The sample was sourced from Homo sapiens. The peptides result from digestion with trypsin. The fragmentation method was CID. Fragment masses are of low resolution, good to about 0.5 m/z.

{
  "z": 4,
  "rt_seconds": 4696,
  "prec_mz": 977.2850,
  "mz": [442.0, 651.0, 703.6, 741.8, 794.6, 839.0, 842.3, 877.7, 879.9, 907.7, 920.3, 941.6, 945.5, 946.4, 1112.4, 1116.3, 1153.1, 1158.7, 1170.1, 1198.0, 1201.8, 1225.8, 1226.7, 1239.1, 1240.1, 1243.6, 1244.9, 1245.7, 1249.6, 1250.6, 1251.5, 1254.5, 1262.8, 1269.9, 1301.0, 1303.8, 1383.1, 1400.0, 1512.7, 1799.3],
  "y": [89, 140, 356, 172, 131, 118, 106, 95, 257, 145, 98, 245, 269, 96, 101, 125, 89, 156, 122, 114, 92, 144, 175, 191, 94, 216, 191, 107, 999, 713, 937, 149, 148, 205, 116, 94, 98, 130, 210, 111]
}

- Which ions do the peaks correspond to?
  1301.0 = y7 | 651.0 = y7²⁺ | 1400.0 = y8 | 1112.4 = y12²⁺ | 1170.1 = y13²⁺ | 1262.8 = y15²⁺ | 1158.7 = y24³⁺ | 794.6 = b5 | 907.7 = b6 | 1269.9 = b9 | 1116.3 = b15²⁺ | 1198.0 = b16²⁺ | 1254.5 = b17²⁺ | 1303.8 = b18²⁺ | 1512.7 = b23²⁺ | 842.3 = y15³⁺ or b13²⁺

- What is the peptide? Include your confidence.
  [TMTpro]-ESSSVLSC[Carbamidomethyl]DISVDDK[TMTpro]YIVTGSGDK[TMTpro]K[TMTpro]
Probability correct: 0.99

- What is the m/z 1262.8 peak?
  mz=1262.8; ion=y15²⁺; description=the last 15 residues (SVDDKYIVTGSGDKK), charge 2+